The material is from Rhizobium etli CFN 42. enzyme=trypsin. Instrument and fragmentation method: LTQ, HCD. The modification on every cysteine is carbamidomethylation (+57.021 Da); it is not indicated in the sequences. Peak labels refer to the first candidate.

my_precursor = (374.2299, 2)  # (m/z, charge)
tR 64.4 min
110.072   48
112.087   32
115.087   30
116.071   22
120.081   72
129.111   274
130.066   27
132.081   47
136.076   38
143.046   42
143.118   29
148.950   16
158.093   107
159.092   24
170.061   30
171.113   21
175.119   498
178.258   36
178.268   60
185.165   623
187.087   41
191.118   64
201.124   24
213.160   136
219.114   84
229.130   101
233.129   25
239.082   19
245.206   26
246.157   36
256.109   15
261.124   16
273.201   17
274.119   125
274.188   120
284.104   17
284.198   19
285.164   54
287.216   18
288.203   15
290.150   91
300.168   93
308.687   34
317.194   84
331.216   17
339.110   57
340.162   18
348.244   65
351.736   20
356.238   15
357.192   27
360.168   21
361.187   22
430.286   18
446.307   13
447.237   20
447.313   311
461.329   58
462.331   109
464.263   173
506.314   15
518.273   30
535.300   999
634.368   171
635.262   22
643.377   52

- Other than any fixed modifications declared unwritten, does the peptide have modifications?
  No modification to report.

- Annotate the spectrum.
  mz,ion
175.119,y1
246.157,y2
317.194,y3
464.263,y4
535.300,y5
634.368,y6
213.160,b2
284.198,b3
158.093,y1-NH3
229.130,y2-NH3
300.168,y3-NH3
447.237,y4-NH3
518.273,y5-NH3
185.165,a2
143.118,int. VA-CO
171.113,int. VA
191.118,int. AF-CO
219.114,int. AF
290.150,int. AFA
361.187,int. AFAA
112.087,imm. R-NH3
120.081,imm. F

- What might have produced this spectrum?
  {"LVAFAAR": "confident, 99%"}

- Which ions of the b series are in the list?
  b2 and b3.